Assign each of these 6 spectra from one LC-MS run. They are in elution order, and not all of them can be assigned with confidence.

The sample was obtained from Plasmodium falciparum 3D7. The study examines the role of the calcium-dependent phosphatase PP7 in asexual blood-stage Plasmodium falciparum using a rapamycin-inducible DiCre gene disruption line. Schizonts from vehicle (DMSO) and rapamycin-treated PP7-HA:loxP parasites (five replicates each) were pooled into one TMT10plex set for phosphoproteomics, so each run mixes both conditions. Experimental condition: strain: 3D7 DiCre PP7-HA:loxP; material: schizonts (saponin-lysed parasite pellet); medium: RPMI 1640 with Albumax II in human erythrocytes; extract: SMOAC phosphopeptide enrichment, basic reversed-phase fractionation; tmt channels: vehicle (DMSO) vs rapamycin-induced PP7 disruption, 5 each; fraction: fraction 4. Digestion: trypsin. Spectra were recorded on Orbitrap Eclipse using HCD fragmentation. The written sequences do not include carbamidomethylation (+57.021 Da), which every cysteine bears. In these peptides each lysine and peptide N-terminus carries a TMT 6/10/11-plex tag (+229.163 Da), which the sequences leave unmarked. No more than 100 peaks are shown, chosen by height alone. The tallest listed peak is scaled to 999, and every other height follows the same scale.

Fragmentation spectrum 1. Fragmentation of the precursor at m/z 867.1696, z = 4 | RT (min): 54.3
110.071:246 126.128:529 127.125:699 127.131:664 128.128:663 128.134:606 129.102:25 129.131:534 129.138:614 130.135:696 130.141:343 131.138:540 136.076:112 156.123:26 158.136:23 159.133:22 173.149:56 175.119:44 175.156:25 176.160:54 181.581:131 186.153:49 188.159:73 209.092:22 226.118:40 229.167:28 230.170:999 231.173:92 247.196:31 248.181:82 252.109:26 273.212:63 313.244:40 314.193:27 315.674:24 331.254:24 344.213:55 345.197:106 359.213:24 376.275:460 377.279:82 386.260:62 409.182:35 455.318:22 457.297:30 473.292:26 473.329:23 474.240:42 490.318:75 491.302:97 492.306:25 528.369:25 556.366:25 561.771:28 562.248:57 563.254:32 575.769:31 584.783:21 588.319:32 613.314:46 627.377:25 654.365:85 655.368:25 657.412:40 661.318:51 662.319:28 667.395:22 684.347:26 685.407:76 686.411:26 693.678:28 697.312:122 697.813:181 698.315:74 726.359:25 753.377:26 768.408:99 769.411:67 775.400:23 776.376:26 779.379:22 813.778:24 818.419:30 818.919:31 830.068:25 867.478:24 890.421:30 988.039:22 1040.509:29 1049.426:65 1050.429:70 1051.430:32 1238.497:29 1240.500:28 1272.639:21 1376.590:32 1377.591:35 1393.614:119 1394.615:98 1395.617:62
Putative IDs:
- DERYNNEQDPKTEPQS[Phospho]NINYDK via the M+1 peak 55%
- DERYNNEQDPKT[Phospho]EPQSNINYDK via the M+1 peak 35%
Positional isomers that this scan does not fully resolve.
Protein's organism: Plasmodium falciparum
Peaks accounted for, assuming the first: 376.275 y(1), 491.302 y(2), 654.365 y(3), 768.408 y(4), 345.197 b(1), 474.240 b(2), 315.674 b(3)++, 575.769 b(7)++, 1393.614 b(9), 697.312 b(9)++, 473.292 y(2)-H2O, 613.314 b(3)-NH3, 775.400 b(4)-H2O, 776.376 b(4)-NH3, 890.421 b(5)-NH3, 1376.590 b(9)-NH3, 556.366 internal PKT, 563.254 internal ERYN, 685.407 internal PKTE, 136.076 Y immonium, 230.170 cleaved tag, 126.128 tag reporter, 127.125 tag reporter, 127.131 tag reporter, 128.128 tag reporter, 128.134 tag reporter, 129.131 tag reporter, 129.138 tag reporter, 130.135 tag reporter, 130.141 tag reporter, 131.138 tag reporter, 231.173 cleaved tag iso1, 377.279 y(1) iso1, 492.306 y(2) iso1, 655.368 y(3) iso1, 686.411 internal PKTE iso1, 697.813 b(9)++ iso1, 698.315 b(9)++ iso2, 769.411 y(4) iso1, 1377.591 b(9)-NH3 iso1, 1394.615 b(9) iso1, 1395.617 b(9) iso2

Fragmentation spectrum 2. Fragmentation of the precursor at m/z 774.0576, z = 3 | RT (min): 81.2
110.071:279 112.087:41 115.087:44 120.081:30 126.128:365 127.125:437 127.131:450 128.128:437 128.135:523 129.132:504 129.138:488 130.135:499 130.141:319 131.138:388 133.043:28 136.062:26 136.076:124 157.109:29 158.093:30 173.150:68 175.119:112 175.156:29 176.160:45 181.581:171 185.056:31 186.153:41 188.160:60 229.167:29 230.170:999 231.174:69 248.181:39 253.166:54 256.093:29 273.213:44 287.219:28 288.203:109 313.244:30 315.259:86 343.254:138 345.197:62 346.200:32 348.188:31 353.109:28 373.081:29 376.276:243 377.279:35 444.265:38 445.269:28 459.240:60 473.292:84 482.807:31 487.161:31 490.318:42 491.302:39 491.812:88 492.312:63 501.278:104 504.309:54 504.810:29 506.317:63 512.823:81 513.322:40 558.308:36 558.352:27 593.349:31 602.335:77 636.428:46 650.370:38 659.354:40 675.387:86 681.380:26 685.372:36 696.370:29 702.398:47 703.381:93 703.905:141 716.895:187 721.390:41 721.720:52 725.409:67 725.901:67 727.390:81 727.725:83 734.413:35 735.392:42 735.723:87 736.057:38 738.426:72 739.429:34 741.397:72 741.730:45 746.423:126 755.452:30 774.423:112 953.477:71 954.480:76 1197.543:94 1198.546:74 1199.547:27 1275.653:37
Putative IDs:
- LYSGTSDEDLRS[Phospho]LRELR via the M+1 peak 99%
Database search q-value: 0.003 | Protein's organism: Plasmodium falciparum
Peaks accounted for: 175.119 y(1), 288.203 y(2), 343.254 b(1), 506.317 b(2), 593.349 b(3), 650.370 b(4), 953.477 b(7), 1197.543 b(9), 157.109 y(1)-H2O, 158.093 y(1)-NH3, 755.452 y(6)-H3PO4, 512.823 y(8)-H3PO4++, 315.259 a(1), 112.087 R-NH3 immonium, 136.076 Y immonium, 230.170 cleaved tag, 126.128 tag reporter, 127.125 tag reporter, 127.131 tag reporter, 128.128 tag reporter, 128.135 tag reporter, 129.132 tag reporter, 129.138 tag reporter, 130.135 tag reporter, 130.141 tag reporter, 131.138 tag reporter, 231.174 cleaved tag iso1, 513.322 y(8)-H3PO4++ iso1, 954.480 b(7) iso1, 1198.546 b(9) iso1, 1199.547 b(9) iso2

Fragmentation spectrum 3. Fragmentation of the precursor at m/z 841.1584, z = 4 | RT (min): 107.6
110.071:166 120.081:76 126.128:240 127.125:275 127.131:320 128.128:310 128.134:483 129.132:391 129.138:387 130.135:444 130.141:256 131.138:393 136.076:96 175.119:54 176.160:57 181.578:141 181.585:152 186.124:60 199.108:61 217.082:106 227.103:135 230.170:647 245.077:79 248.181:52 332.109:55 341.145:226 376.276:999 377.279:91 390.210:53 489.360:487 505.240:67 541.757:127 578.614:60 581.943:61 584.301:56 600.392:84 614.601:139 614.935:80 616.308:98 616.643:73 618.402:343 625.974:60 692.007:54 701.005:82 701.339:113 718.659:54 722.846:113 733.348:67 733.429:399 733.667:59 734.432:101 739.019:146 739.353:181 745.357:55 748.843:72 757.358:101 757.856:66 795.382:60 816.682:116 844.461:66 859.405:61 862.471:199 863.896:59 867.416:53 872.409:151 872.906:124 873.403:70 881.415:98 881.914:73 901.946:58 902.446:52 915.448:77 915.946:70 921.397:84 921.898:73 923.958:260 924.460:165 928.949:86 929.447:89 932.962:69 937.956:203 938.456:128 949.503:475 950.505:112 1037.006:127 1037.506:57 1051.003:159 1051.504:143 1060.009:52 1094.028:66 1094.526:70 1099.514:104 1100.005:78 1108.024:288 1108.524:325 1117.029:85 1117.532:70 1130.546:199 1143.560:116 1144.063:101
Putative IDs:
- ERCESSFYRS[Phospho]FTLPENVSEDEIK via the M+1 peak 75%
- ERCESSFYRSFT[Phospho]LPENVSEDEIK via the M+1 peak 5%
Positional isomers that this scan does not fully resolve.
Protein's organism: Plasmodium falciparum
Peaks accounted for, assuming the first: 376.276 y(1), 489.360 y(2), 618.402 y(3), 733.429 y(4), 862.471 y(5), 949.503 y(6), 1037.006 y(15)++, 722.846 b(9)++, 733.667 b(15)+++, 600.392 y(3)-H2O, 844.461 y(5)-H2O, 757.358 b(10)-H3PO4++, 881.415 b(12)-H3PO4++, 921.397 b(12)-H2O++, 937.956 b(13)-H3PO4++, 1051.003 b(15)-H3PO4++, 1108.024 b(16)-H3PO4++, 199.108 internal PE-CO, 217.082 internal ES, 227.103 internal PE, 245.077 internal ED, 332.109 internal SED, 341.145 internal PEN, 120.081 F immonium, 136.076 Y immonium, 230.170 cleaved tag, 126.128 tag reporter, 127.125 tag reporter, 127.131 tag reporter, 128.128 tag reporter, 128.134 tag reporter, 129.132 tag reporter, 129.138 tag reporter, 130.135 tag reporter, 130.141 tag reporter, 131.138 tag reporter, 377.279 y(1) iso1, 734.432 y(4) iso1, 757.856 b(10)-H3PO4++ iso1, 881.914 b(12)-H3PO4++ iso1, 921.898 b(12)-H2O++ iso1, 938.456 b(13)-H3PO4++ iso1, 950.505 y(6) iso1, 1037.506 y(15)++ iso1, 1051.504 b(15)-H3PO4++ iso1, 1108.524 b(16)-H3PO4++ iso1

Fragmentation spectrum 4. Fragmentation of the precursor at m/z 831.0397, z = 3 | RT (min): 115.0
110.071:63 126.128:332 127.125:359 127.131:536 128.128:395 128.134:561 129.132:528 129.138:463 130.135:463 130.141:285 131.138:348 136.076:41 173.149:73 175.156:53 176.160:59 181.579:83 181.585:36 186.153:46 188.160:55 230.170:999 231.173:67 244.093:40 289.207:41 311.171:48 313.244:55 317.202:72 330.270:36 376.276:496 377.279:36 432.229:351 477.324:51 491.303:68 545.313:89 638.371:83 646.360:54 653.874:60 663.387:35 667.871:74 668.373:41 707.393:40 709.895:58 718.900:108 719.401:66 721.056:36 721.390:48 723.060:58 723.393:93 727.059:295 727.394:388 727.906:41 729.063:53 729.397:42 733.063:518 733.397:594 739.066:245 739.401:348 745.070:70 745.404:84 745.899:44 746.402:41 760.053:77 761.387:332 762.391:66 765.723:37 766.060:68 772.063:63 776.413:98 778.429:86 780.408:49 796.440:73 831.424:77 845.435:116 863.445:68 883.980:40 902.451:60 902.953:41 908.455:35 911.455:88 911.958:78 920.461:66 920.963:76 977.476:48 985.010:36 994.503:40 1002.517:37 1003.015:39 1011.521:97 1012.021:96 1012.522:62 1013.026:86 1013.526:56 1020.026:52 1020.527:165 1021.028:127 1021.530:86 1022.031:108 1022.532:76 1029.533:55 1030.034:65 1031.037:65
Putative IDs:
- SDLTDFS[Phospho]KSS[Phospho]S[Phospho]FDK 60%
- SDLTDFSKS[Phospho]S[Phospho]S[Phospho]FDK 25%
- SDLTDFS[Phospho]KS[Phospho]SS[Phospho]FDK 10%
Positional isomers that this scan does not fully resolve.
Peaks accounted for, assuming the first: 376.276 y(1), 491.303 y(2), 638.371 y(3), 317.202 b(1), 432.229 b(2), 545.313 b(3), 646.360 b(4), 761.387 b(5), 908.455 b(6), 707.393 y(4)-H3PO4, 977.476 b(7)-H3PO4, 667.871 b(8)-H3PO4++, 289.207 a(1), 733.397 a(5), 230.170 cleaved tag, 126.128 tag reporter, 127.125 tag reporter, 127.131 tag reporter, 128.128 tag reporter, 128.134 tag reporter, 129.132 tag reporter, 129.138 tag reporter, 130.135 tag reporter, 130.141 tag reporter, 131.138 tag reporter, 231.173 cleaved tag iso1, 377.279 y(1) iso1, 668.373 b(8)-H3PO4++ iso1, 762.391 b(5) iso1

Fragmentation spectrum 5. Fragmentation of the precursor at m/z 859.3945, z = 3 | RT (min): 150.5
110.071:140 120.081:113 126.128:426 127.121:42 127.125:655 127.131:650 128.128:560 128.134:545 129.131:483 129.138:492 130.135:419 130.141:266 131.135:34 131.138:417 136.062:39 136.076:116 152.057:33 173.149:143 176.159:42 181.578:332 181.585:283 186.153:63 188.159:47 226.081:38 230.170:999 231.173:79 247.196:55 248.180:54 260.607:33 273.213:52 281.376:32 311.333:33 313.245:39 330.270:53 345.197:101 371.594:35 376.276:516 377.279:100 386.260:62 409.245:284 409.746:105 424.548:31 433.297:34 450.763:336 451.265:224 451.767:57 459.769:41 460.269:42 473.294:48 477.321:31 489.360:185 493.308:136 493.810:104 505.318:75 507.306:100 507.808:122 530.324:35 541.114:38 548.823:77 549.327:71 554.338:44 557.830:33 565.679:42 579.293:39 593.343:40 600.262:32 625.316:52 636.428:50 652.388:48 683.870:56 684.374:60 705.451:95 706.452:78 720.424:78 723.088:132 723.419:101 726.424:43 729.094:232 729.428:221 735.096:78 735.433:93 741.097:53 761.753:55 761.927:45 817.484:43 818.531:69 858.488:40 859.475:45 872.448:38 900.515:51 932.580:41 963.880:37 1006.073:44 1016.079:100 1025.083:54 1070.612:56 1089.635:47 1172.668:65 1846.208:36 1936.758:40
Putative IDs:
- DKDT[Phospho]ITS[Phospho]S[Phospho]NIS[Phospho]FLK 80%
- DKDT[Phospho]IT[Phospho]SS[Phospho]NIS[Phospho]FLK 10%
- DKDT[Phospho]IT[Phospho]S[Phospho]SNIS[Phospho]FLK 5%
Positional isomers that this scan does not fully resolve.
Protein's organism: Plasmodium falciparum
Peaks accounted for, assuming the first: 376.276 y(1), 489.360 y(2), 636.428 y(3), 345.197 b(1), 817.484 b(3), 409.245 b(3)++, 705.451 y(4)-H3PO4, 818.531 y(5)-H3PO4, 932.580 y(6)-H3PO4, 900.515 b(4)-H3PO4, 450.763 b(4)-H3PO4++, 507.306 b(5)-H3PO4++, 557.830 b(6)-H3PO4++, 120.081 F immonium, 230.170 cleaved tag, 126.128 tag reporter, 127.121 tag reporter, 127.125 tag reporter, 127.131 tag reporter, 128.128 tag reporter, 128.134 tag reporter, 129.131 tag reporter, 129.138 tag reporter, 130.135 tag reporter, 130.141 tag reporter, 131.135 tag reporter, 131.138 tag reporter, 231.173 cleaved tag iso1, 377.279 y(1) iso1, 409.746 b(3)++ iso1, 451.265 b(4)-H3PO4++ iso1, 451.767 b(4)-H3PO4++ iso2, 507.808 b(5)-H3PO4++ iso1, 706.452 y(4)-H3PO4 iso1

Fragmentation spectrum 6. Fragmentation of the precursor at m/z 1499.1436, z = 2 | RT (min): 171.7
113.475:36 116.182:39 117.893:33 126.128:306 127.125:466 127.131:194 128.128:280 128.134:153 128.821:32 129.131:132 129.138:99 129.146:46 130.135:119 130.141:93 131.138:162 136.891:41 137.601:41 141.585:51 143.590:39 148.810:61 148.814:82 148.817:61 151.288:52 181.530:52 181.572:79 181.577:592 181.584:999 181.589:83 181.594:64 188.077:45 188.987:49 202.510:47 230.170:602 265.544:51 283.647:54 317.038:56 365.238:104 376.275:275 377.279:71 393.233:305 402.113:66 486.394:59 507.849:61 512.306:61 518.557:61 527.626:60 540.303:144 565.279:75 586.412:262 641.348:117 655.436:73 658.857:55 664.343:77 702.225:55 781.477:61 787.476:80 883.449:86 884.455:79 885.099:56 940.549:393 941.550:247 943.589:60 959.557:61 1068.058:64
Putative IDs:
- YFTQNADDS[Phospho]NS[Phospho]DIVPGMS[Phospho]PIK 70%
Peaks accounted for: 376.275 y(1), 586.412 y(3), 393.233 b(1), 540.303 b(2), 641.348 b(3), 883.449 b(5), 655.436 y(4)-H3PO4, 940.549 y(7)-H3PO4, 365.238 a(1), 512.306 a(2), 230.170 cleaved tag, 126.128 tag reporter, 127.125 tag reporter, 127.131 tag reporter, 128.128 tag reporter, 128.134 tag reporter, 129.131 tag reporter, 129.138 tag reporter, 130.135 tag reporter, 130.141 tag reporter, 131.138 tag reporter, 377.279 y(1) iso1, 884.455 b(5) iso1, 941.550 y(7)-H3PO4 iso1